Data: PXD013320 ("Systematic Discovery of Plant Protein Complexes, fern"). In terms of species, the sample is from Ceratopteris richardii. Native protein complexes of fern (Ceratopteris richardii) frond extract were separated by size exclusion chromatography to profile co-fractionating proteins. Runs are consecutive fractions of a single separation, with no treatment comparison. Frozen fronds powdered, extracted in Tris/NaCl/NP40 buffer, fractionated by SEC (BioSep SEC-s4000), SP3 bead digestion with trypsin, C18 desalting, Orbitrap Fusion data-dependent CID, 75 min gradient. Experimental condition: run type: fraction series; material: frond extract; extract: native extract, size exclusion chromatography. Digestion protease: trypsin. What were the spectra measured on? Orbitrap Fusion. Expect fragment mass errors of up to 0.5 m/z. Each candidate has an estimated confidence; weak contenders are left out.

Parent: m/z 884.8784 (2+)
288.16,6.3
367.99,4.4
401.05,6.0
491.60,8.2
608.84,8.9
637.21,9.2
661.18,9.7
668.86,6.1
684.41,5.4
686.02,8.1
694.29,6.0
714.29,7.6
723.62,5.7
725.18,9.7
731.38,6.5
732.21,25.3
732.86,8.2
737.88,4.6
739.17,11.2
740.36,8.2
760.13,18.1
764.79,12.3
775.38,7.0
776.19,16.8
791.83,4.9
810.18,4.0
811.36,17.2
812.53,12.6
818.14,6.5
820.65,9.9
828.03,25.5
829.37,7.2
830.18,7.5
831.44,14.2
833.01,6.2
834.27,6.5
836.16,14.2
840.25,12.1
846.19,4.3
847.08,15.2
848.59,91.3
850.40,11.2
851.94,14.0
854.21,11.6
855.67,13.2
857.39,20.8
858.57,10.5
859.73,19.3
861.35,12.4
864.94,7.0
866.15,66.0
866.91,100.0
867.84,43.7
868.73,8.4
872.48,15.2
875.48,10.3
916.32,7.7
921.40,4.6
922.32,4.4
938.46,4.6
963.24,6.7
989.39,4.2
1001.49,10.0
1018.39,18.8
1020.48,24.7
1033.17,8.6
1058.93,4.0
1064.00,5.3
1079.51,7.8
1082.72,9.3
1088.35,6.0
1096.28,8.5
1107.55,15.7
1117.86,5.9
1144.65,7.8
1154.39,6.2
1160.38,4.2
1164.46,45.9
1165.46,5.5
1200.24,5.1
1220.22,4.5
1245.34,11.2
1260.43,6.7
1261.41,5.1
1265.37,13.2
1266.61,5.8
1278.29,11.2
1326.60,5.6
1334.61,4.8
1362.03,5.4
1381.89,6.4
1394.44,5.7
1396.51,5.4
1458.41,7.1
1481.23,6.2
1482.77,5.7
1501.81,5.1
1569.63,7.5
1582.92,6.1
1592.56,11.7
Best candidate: WTTDTGSGDEEVDTQK
Posterior probability: 0.99
PTMs: none | Theoretical neutral mass: 1767.7435 Da | Precursor mass error: -0.7 ppm | Matched intensity: 20% | Bond coverage: 7 of 15
Ion assignments:
* 848.59 = y7
* 1020.48 = y9
* 1107.55 = y10
* 1164.46 = y11
* 1265.37 = y12
* 791.83 = y15^2+
* 288.16 = b2
* 921.40 = b9
* 831.44 = y7-17
* 731.38 = b7-18
* 1260.43 = b12-18
* 1165.46 = y11 iso1
* 1261.41 = b12-18 iso1